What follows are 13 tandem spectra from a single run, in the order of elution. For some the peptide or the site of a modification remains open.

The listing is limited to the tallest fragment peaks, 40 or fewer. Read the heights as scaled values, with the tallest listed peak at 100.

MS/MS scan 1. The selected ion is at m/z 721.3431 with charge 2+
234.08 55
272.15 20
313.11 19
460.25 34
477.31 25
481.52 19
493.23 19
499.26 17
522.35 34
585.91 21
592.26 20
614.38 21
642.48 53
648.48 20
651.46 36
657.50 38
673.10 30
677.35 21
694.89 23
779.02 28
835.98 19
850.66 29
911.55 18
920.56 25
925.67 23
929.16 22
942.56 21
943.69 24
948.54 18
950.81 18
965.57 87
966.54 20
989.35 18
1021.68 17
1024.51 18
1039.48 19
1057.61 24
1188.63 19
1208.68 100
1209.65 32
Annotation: y(2) (234.08) | y(4) (477.31) | y(5) (592.26) | y(8) (920.56) | y(9) (1057.61) | y(10) 2+ (585.91) | y(11) 2+ (642.48) | b(3) (272.15) | b(5) (522.35) | b(6) (651.46) | b(8) (850.66) | b(9) (965.57) | b(11) (1208.68) | b(12) 2+ (648.48) | y(9)-H2O (1039.48) | b(9)-NH3 (948.54) | b(9) M+1 (966.54) | b(11) M+1 (1209.65)
Top candidate: SALLDEAKDQDSK, carrying a sodium ion in place of a proton (+21.982 Da) at an undetermined site [fairly confident, 90%]

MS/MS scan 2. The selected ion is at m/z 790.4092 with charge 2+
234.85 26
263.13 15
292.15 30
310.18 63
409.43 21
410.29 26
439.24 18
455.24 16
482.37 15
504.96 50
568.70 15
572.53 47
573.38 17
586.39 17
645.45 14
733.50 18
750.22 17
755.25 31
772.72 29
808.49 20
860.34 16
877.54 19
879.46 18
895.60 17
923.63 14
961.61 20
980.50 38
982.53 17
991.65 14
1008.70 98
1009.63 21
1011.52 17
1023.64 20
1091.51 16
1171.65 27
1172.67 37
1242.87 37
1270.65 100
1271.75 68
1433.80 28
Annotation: y(2) (310.18) | y(3) (409.43) | y(4) (572.53) | y(6) (772.72) | b(5) (645.45) | b(6) (808.49) | b(7) (895.60) | b(8) (1008.70) | b(8) 2+ (504.96) | b(9) (1171.65) | b(9) 2+ (586.39) | b(10) (1270.65) | b(11) (1433.80) | y(2)-H2O (292.15) | b(7)-H2O (877.54) | b(8)-NH3 (991.65) | y(4) M+1 (573.38) | b(8) M+1 (1009.63) | b(10) M+1 (1271.75)
Top candidate: SRK(+57.02)ESYSIYVYK [tentative, 50%] / SRKE(+57.02)SYSIYVYK [doubtful, 10%] / (+57.02)-SRKESYSIYVYK [doubtful, 10%]
The site of the modification is ambiguous.

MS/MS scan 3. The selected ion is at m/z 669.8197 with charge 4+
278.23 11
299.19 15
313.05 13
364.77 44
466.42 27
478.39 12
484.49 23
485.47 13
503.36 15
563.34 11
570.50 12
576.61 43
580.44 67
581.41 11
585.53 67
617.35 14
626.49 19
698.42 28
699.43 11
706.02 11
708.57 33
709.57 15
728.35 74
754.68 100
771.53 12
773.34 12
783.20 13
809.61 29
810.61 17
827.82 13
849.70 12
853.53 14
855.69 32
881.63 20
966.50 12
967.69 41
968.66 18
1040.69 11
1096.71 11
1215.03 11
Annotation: y(3) (466.42) | y(4) (580.44) | y(5) (708.57) | y(6) (809.61) | y(8) (967.69) | y(8) 2+ (484.49) | y(9) (1096.71) | y(12) 2+ (706.02) | y(13) 2+ (754.68) | y(13) 3+ (503.36) | b(4) (478.39) | b(6) (728.35) | b(6) 2+ (364.77) | b(10) 2+ (585.53) | b(15) 2+ (855.69) | y(4)-NH3 (563.34) | y(4) M+1 (581.41) | y(5) M+1 (709.57) | y(6) M+1 (810.61) | y(8) M+1 (968.66)
Top candidate: ISYNPDEPSKPSNIESATKNYKR and a calcium ion in place of two protons (+37.947 Da), position not fixed by the fragments [fairly confident, 90%]

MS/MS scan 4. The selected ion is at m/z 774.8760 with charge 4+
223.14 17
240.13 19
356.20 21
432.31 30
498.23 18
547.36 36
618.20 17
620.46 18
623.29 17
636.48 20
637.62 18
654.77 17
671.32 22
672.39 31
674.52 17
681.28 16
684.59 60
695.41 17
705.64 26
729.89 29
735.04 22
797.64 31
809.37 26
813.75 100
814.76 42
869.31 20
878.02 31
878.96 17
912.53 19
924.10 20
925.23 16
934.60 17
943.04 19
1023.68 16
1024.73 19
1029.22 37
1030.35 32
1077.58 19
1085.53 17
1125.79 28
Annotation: -
Top candidate: unidentified

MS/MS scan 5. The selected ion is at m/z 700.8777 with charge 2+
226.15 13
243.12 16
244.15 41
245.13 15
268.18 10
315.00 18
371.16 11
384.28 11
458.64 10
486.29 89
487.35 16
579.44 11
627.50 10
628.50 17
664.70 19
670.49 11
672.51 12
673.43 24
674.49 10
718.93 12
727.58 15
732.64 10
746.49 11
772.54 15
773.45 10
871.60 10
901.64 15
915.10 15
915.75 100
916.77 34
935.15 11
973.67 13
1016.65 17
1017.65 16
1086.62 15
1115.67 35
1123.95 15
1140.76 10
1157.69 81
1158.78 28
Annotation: y(2) (244.15) | y(8) (915.75) | y(8) 2+ (458.64) | b(2) (243.12) | b(3) (371.16) | b(4) (486.29) | b(6) (746.49) | b(8) (973.67) | b(9) (1086.62) | b(10) (1157.69) | b(2)-NH3 or y(2)-H2O (226.15) | y(10)-H2O or b(10)-NH3 (1140.76) | b(4) M+1 (487.35) | y(8) M+1 (916.77)
Top candidate: K(+57.02)GQDPYNILAPK [tentative, 45%] / (+57.02)-KGQDPYNILAPK [doubtful, 20%]
The site of the modification is ambiguous.

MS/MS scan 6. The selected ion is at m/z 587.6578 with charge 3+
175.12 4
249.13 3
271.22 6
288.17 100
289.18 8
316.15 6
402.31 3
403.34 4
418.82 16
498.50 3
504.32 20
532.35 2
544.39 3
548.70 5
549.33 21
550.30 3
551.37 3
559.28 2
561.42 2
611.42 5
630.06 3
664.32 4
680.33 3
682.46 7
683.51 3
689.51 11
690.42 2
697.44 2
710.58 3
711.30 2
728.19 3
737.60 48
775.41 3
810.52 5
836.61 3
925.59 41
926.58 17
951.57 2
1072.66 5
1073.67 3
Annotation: y(1) (175.12) | y(2) (288.17) | y(3) (403.34) | y(4) (504.32) | y(5) (689.51) | y(6) (836.61) | y(6) 2+ (418.82) | y(7) (951.57) | b(4) (498.50) | b(5) (611.42) | b(6) (682.46) | b(7) (810.52) | b(8) (925.59) | b(9) (1072.66) | b(12) 2+ (737.60) | y(2)-NH3 (271.22) | b(6) M+1 (683.51) | y(5) M+1 (690.42) | b(8) M+1 (926.58) | b(9) M+1 (1073.67)
Top candidate: LVREIAQDFK(+57.02)TDLR [leaning, 70%]

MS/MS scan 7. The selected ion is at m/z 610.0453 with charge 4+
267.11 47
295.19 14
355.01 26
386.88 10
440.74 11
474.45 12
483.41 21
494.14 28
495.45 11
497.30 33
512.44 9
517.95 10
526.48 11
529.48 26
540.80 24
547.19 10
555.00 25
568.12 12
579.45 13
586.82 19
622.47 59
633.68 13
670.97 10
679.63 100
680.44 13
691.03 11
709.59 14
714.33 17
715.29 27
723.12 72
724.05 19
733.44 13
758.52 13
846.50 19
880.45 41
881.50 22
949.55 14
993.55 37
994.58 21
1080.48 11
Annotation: y(8) 2+ (494.14) | y(9) 2+ (529.48) | y(10) 2+ (586.82) | y(11) 2+ (622.47) | y(12) 2+ (679.63) | y(13) 2+ (723.12) | y(19) 3+ (715.29) | b(2) (295.19) | b(5) 2+ (355.01) | b(7) (880.45) | b(7) 2+ (440.74) | b(8) (993.55) | b(8) 2+ (497.30) | b(9) (1080.48) | b(9) 2+ (540.80) | b(11) 2+ (633.68) | b(12) 2+ (691.03) | a(2) (267.11) | b(7) M+1 (881.50) | b(8) M+1 (994.58)
Top candidate: FFEHFGDLSNADAVMNNPK(+57.02)VK [doubtful, 20%] / FFEHFGDLSNADAVM(+57.02)NNPKVK [doubtful, 15%]
The site of the modification is ambiguous.

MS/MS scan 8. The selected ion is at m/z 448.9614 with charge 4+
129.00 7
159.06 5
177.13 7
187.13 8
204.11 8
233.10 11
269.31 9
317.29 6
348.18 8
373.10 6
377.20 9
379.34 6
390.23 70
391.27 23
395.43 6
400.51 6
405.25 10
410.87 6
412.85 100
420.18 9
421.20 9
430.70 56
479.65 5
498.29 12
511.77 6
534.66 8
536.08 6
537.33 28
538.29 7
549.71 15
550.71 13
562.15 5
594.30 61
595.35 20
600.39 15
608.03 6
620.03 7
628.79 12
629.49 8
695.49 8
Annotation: -
Top candidate: no confident match

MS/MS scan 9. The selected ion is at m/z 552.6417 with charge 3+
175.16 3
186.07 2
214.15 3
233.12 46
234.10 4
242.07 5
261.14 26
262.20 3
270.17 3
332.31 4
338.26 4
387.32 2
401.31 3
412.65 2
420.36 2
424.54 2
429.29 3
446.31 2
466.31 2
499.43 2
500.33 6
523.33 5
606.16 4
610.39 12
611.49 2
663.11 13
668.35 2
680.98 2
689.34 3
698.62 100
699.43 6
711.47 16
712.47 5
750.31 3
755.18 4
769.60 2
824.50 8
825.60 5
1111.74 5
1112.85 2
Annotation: y(1) (175.16) | y(2) (338.26) | y(3) (523.33) | y(4) (610.39) | y(5) (711.47) | y(6) (824.50) | y(9) (1111.74) | y(10) 2+ (606.16) | y(11) 2+ (663.11) | y(12) 2+ (698.62) | y(13) 2+ (755.18) | b(2) (261.14) | b(3) (332.31) | b(4) (446.31) | b(4)-NH3 (429.29) | a(2) (233.12) | y(4) M+1 (611.49) | y(5) M+1 (712.47) | y(6) M+1 (825.60) | y(9) M+1 (1112.85)
Top candidate: FLANVSTVLTSK(+57.02)YR [leaning, 75%]

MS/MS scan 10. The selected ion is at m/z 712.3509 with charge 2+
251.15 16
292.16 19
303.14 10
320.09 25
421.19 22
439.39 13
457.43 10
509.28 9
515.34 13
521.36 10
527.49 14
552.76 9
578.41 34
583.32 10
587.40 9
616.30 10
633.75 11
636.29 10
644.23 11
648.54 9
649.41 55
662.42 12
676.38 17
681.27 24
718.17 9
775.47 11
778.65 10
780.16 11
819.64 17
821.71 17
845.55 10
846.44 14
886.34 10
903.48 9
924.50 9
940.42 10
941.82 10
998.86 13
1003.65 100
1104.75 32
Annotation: y(2) (303.14) | y(4) (521.36) | y(5) (578.41) | y(6) (649.41) | y(8) (819.64) | y(10) (1003.65) | y(11) (1104.75) | b(2) (320.09) | b(3) (421.19) | b(6) (662.42) | b(7) (775.47) | b(8) (846.44) | b(9) (903.48) | b(5)-H2O (587.40) | b(6)-H2O (644.23) | a(2) (292.16)
Top candidate: (+57.02)-DFTPSGIAGAFQR [leaning, 70%]

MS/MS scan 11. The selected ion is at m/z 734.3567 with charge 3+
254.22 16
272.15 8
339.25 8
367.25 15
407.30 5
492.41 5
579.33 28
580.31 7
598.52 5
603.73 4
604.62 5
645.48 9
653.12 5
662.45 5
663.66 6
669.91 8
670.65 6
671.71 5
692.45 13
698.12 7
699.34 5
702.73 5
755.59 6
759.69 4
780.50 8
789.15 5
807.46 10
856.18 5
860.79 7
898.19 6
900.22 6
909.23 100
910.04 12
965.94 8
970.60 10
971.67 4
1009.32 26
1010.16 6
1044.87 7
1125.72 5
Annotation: y(4) (492.41) | y(5) (579.33) | y(6) (692.45) | y(7) (807.46) | y(8) (970.60) | y(13) 2+ (759.69) | y(16) 2+ (909.23) | y(18) 2+ (1009.32) | b(3) (272.15) | b(13) 2+ (698.12) | b(14) 2+ (755.59) | b(3)-H2O (254.22) | b(4)-H2O (367.25) | b(8)-NH3 (780.50) | y(5) M+1 (580.31) | y(8) M+1 (971.67)
Top candidate: LASLPTTLDPAEYDISSETR with a sodium ion in place of a proton (+21.982 Da) (unlocalised) [fairly confident, 90%]

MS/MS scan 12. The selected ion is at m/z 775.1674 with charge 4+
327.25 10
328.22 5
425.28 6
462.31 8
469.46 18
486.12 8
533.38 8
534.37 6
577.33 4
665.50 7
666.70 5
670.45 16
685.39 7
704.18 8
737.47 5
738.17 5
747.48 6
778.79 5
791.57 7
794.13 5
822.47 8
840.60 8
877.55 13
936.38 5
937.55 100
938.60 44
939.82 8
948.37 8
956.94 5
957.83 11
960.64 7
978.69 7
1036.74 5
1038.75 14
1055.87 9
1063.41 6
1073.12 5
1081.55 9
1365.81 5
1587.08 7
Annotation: y(4) (462.31) | y(5) (533.38) | y(6) (670.45) | y(8) (840.60) | y(9) (937.55) | y(9) 2+ (469.46) | y(10) (1038.75) | b(6) (665.50) | b(8) (877.55) | b(9) (978.69) | b(13) 2+ (737.47) | b(14) (1587.08) | b(14) 2+ (794.13) | b(19) 2+ (1081.55) | y(8)-H2O (822.47) | b(9)-H2O (960.64) | b(17)-H2O 2+ (948.37) | y(9) M+1 (938.60)
Top candidate: LLSHTLLVTLAC(+71.04)HLPNDFTPAVHASLDK [leaning, 70%]

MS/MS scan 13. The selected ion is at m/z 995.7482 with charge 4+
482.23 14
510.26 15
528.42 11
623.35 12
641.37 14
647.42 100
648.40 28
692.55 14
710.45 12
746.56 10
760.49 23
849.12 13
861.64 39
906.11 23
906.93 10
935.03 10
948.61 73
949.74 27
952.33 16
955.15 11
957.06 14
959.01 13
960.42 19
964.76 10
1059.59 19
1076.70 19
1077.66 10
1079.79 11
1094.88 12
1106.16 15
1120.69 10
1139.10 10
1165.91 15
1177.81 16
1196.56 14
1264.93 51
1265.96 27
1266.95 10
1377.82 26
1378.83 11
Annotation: y(5) (647.42) | y(6) (760.49) | y(7) (861.64) | y(8) (948.61) | y(9) (1076.70) | y(10) (1177.81) | y(11) (1264.93) | y(12) (1377.82) | b(20) 2+ (1120.69) | b(17) 2+ or y(16) 2+ (935.03) | y(5) M+1 (648.40) | y(8) M+1 (949.74) | y(9) M+1 (1077.66) | y(11) M+1 (1265.96) | y(12) M+1 (1378.83)
Top candidate: EGFGHLSPTGNTEFWLGNEKIHLISTQSTIPYVLR with a potassium ion in place of a proton (+37.956 Da) (unlocalised) [tentative, 40%]

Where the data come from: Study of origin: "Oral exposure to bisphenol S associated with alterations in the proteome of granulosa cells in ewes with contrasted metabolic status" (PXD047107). The sample material stems from Ovis aries. Sample details: strain: Ile-de-France; material: granulosa cells from preovulatory follicles; fraction: gel band 4. The proteins had been digested by trypsin. Instrument used: LTQ Orbitrap Velos. Fragment masses are of low resolution, good to about 0.5 m/z.